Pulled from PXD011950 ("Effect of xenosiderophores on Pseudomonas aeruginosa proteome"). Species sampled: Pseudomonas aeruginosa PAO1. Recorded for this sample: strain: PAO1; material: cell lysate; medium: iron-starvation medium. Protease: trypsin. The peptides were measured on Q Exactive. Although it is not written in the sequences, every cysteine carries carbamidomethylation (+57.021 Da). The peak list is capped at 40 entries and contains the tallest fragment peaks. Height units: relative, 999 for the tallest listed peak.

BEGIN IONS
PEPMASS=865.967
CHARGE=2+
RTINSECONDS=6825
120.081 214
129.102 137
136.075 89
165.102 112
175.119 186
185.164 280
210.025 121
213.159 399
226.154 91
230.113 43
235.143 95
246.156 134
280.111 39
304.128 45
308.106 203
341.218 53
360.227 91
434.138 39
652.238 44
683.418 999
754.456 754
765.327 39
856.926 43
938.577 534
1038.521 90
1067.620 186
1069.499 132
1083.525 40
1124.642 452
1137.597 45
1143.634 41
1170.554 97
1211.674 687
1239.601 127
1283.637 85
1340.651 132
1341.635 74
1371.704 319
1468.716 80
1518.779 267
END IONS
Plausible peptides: {"LVFCSGEALAPLQVAR": 0.99}
PTMs: only the fixed ones
Formula: C77H127N21O22S
Calculated monoisotopic mass: 1729.9185 Da
Backbone bonds with an ion: 10 of 15
Protein: Probable non-ribosomal peptide synthetase (PA3327, Q9HYR8)
Measured neutral mass: 1729.919 Da
Stretches of unproven order: L1-V2, A8-L9, P11-V14
Ion assignments:
mz,ion
683.418,y6
754.456,y7
1211.674,y12
938.577,y9
1124.642,y11
213.159,b2
1371.704,y13
185.164,a2
1518.779,y14
120.081,imm. F
308.106,FC internal
1067.620,y10
175.119,y1
246.156,y2
360.227,b3
341.218,LQV internal
280.111,FC-CO internal